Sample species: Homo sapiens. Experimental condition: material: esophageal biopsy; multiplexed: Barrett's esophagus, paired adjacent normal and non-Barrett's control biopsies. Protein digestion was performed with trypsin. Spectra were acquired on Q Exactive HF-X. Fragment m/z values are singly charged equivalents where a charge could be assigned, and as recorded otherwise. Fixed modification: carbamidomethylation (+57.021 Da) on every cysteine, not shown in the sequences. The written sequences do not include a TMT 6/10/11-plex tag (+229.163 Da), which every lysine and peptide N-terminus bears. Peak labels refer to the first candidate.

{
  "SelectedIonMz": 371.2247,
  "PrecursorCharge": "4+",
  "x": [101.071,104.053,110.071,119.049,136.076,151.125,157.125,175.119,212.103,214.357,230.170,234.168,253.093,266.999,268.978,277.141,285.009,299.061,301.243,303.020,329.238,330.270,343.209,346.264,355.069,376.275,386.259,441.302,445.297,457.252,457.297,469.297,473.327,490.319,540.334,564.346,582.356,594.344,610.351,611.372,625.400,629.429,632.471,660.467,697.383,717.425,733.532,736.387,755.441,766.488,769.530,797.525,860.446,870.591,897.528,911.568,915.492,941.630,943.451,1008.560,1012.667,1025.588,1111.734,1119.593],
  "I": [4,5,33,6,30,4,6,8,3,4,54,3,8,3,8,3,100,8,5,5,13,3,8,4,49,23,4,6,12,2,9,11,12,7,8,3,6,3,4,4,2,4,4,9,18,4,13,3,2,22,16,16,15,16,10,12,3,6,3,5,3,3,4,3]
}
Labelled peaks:
376.28: y1 +K
473.33: y2 +P
629.43: y3 +R
766.49: y4 +H
897.53: y5 +M
1025.59: y6 +Q
329.24: b1 +V
457.30: b2 +Q
1008.56: y6-17
301.24: a1
101.07: Imm-Q
104.05: Imm-M
110.07: Imm-H
230.17: intact tag
Top hit: VQQMHRPK
Confidence in the match: 99%
Elemental formula: C59[13C]8H114N18[15N]2O15S; Calculated mass: 1480.8702 Da; Explained intensity: 30%; Backbone bonds with an ion: 7 of 7; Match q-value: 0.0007; From protein: Ataxin-3 (ATXN3, P54252); Position in protein: 183-190; Neutral mass: 1480.870 Da; Order taken from the database: none